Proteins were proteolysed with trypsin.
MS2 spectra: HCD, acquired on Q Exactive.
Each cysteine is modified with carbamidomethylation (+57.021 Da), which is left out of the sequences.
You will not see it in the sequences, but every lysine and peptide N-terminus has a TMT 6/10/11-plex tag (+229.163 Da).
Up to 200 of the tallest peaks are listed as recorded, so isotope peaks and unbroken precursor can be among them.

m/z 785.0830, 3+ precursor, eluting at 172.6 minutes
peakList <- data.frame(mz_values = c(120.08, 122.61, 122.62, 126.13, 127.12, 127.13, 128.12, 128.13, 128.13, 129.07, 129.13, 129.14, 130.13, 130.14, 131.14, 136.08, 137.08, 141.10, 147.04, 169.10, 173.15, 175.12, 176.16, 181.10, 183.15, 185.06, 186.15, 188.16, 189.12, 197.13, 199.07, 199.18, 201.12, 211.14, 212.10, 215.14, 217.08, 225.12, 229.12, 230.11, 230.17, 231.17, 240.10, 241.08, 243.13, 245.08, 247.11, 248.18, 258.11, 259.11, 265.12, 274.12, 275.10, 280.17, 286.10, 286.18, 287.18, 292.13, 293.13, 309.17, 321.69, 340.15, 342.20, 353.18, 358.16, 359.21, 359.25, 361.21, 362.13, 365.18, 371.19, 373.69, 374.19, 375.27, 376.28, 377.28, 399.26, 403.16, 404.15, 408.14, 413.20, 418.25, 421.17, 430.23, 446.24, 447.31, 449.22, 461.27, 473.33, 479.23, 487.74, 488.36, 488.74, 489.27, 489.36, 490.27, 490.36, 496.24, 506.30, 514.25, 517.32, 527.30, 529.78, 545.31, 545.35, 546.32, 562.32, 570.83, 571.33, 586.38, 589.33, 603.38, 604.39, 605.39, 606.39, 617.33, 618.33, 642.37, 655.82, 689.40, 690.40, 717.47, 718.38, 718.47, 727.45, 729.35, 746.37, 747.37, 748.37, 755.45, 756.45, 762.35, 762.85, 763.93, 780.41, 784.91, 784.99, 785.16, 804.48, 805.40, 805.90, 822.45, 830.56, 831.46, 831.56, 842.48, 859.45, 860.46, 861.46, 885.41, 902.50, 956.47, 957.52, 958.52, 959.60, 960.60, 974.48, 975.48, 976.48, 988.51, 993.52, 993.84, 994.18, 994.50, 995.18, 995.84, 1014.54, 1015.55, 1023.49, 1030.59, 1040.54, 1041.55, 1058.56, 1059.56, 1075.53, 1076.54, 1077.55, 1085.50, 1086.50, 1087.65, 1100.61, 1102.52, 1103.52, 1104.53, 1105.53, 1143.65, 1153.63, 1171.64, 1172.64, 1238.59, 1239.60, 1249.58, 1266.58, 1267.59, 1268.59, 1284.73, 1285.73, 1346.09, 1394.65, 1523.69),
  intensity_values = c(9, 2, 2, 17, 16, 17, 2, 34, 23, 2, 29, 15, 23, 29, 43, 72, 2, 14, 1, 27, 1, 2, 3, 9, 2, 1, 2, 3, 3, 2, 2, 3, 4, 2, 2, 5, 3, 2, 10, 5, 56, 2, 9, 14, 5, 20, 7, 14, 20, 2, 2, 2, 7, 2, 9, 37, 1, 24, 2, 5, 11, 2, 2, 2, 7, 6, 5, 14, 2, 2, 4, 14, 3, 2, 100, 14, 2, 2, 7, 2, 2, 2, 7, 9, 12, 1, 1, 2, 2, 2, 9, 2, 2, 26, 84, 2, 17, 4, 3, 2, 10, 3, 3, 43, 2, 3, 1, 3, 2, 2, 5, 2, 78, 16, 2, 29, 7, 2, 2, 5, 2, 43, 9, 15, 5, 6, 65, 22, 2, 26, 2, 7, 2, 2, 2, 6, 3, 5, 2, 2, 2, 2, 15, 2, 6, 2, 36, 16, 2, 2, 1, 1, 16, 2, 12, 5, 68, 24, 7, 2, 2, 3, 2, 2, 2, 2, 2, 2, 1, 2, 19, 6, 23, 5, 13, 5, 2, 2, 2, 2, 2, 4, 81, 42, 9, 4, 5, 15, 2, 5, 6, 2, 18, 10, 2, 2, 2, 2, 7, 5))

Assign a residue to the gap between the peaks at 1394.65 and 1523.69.
Observed 129.04, residue mass 129.04, matched to glutamate (E).

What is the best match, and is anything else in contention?
MQQQ(deam)LDEYQELLDIK
Confidence: 0.99

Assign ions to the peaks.
376.28 [y1] | 489.36 [y2] | 604.39 [y3] | 717.47 [y4] | 830.56 [y5] | 959.60 [y6] | 1087.65 [y7] | 361.21 [b1] | 489.27 [b2] | 617.33 [b3] | 746.37 [b4] | 859.45 [b5] | 974.48 [b6] | 1103.52 [b7] | 1266.58 [b8] | 1394.65 [b9] | 1523.69 [b10] | 359.25 [y1-NH3] | 586.38 [y3-H2O] | 988.51 [y14-NH3++] | 729.35 [b4-NH3] | 956.47 [b6-H2O] | 1085.50 [b7-H2O] | 1086.50 [b7-NH3] | 461.27 [a2] | 589.33 [a3] | 718.38 [a4] | 831.46 [a5] | 1075.53 [a7] | 1238.59 [a8] | 201.12 [LD-CO internal] | 215.14 [Q(deam)L-CO internal] | 217.08 [DE-CO internal] | 229.12 [LD internal] | 230.11 [QQ(deam)-CO internal] | 243.13 [Q(deam)L internal] | 245.08 [DE internal] | 258.11 [QQ(deam) internal] | 292.13 [YQ internal] | 342.20 [LLD internal] | 358.16 [Q(deam)LD internal] | 371.19 [QQ(deam)L internal] | 403.16 [EYQ-H2O internal] | 408.14 [DEY internal] | 421.17 [EYQ internal] | 136.08 [immonium Y] | 230.17 [intact tag] | 126.13 [reporter] | 127.12 [reporter] | 127.13 [reporter] | 128.12 [reporter] | 128.13 [reporter] | 128.13 [reporter] | 129.13 [reporter] | 129.14 [reporter] | 130.13 [reporter] | 130.14 [reporter] | 131.14 [reporter] | 137.08 [immonium Y isotope] | 231.17 [intact tag isotope] | 259.11 [QQ(deam) internal isotope] | 293.13 [YQ internal isotope] | 377.28 [y1 isotope] | 490.27 [b2 isotope] | 490.36 [y2 isotope] | 605.39 [y3 isotope] | 606.39 [y3 2nd isotope] | 618.33 [b3 isotope] | 718.47 [y4 isotope] | 747.37 [b4 isotope] | 831.56 [y5 isotope] | 860.46 [b5 isotope] | 861.46 [b5 2nd isotope] | 960.60 [y6 isotope] | 975.48 [b6 isotope] | 976.48 [b6 2nd isotope] | 1076.54 [a7 isotope] | 1077.55 [a7 2nd isotope] | 1104.53 [b7 isotope] | 1105.53 [b7 2nd isotope] | 1239.60 [a8 isotope] | 1267.59 [b8 isotope] | 1268.59 [b8 2nd isotope]

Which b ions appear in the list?
b1, b2, b3, b4, b5, b6, b7, b8, b9 and b10.